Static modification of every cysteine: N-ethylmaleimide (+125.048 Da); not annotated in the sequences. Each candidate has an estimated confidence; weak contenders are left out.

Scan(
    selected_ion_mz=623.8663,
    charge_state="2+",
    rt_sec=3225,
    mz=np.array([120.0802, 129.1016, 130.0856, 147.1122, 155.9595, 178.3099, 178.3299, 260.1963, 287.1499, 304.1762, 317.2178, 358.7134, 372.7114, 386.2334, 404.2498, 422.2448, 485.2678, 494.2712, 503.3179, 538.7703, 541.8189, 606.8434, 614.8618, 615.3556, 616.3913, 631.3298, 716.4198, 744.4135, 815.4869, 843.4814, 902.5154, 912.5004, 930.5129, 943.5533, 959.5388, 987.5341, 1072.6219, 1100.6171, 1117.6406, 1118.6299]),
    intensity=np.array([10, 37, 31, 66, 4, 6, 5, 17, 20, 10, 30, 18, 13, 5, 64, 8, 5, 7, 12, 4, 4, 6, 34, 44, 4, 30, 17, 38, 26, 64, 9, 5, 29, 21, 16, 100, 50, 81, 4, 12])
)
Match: FRVNNLVSGLK
ID confidence: 99%
Mods: none
Theoretical neutral mass: 1245.7194 Da
Explained intensity: 92%
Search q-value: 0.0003
Observed mass: 1245.718 Da
Annotated peaks: [(120.0802, "immonium F"), (129.1016, "y1-H2O"), (130.0856, "y1-NH3"), (147.1122, "y1"), (260.1963, "y2"), (287.1499, "b2-NH3"), (304.1762, "b2"), (317.2178, "y3"), (372.7114, "b6²⁺"), (404.2498, "y4"), (422.2448, "b7²⁺"), (485.2678, "b9-H2O²⁺"), (494.2712, "b9²⁺"), (503.3179, "y5"), (614.8618, "p-H2O²⁺"), (615.3556, "p-NH3²⁺"), (631.3298, "b5"), (716.4198, "a6"), (744.4135, "b6"), (815.4869, "a7"), (843.4814, "b7"), (902.5154, "a8"), (912.5004, "b8-H2O"), (930.5129, "b8"), (943.5533, "y9"), (959.5388, "a9"), (987.5341, "b9"), (1072.6219, "a10"), (1100.6171, "b10")]

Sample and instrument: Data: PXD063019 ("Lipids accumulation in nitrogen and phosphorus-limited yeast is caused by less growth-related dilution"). Organisms in this study: Yarrowia lipolytica and Rhodotorula toruloides. The peptides come from proteins digested with trypsin. Precursors were fragmented using HCD.